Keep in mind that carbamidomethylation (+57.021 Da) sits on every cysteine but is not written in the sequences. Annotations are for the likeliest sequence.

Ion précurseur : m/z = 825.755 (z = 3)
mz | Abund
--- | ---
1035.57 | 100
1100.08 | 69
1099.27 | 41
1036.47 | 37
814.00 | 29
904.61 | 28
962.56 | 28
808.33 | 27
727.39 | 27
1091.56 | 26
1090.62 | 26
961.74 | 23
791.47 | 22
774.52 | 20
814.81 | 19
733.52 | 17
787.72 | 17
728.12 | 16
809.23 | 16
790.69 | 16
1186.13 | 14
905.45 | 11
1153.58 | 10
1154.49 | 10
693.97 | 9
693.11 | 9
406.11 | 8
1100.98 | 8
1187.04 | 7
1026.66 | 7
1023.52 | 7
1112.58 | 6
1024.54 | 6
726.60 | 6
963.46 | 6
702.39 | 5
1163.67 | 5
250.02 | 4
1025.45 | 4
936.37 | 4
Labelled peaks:
936.37 → y7
1023.52 → y8 +S
774.52 → y12++
904.61 → y14++ +FL
1035.57 → y16++ +FD
1099.27 → y17++ +Q
733.52 → y17+++
406.11 → b3 +NYQ
1090.62 → b8
1112.58 → b17++
1026.66 → y16-H2O++
250.02 → a2
693.11 → b16+++ or y11++
Peptide: NYQFDFLR[Label:13C(6)]PQHSLFNYFTK[Label:2H(4)]
Chance of being right: 99%
Next best: -
Modifications: a heavy SILAC label on R8 and a SILAC label on K19; Calculated monoisotopic mass: 2474.2417 Da; Matched intensity: 37%; Protein: Splicing factor 3A subunit 1 (SF3A1, Q15459); Location: 192-210; Protein's organism: Homo sapiens; Measured neutral mass: 2474.243 Da

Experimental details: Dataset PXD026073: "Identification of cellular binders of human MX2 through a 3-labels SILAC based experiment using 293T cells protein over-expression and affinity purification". Organism: Homo sapiens. Peptides were generated by digestion with trypsin. The experiment used LTQ Orbitrap Velos as its mass spectrometer. Fragment tolerance: 0.5 m/z.